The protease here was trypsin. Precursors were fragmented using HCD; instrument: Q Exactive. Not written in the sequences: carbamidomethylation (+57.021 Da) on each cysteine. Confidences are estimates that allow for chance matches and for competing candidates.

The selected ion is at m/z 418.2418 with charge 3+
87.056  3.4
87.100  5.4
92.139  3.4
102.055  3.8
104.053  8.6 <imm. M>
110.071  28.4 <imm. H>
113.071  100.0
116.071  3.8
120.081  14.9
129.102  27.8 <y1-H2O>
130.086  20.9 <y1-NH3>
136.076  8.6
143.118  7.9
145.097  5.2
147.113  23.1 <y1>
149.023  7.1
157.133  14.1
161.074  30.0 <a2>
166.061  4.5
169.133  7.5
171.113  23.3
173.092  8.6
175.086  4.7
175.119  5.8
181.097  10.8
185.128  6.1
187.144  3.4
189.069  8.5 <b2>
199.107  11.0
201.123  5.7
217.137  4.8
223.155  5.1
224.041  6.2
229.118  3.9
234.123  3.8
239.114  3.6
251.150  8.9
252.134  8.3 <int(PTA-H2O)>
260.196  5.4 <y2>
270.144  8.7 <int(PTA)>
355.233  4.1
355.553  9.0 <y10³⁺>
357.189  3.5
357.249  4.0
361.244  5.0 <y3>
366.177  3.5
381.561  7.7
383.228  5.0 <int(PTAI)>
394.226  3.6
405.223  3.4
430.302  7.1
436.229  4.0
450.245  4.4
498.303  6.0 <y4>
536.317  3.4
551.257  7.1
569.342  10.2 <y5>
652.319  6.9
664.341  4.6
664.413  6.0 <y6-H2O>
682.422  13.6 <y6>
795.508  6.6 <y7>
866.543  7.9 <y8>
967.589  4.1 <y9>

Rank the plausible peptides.
GMPTAIIAHTLK
Match probability: 0.99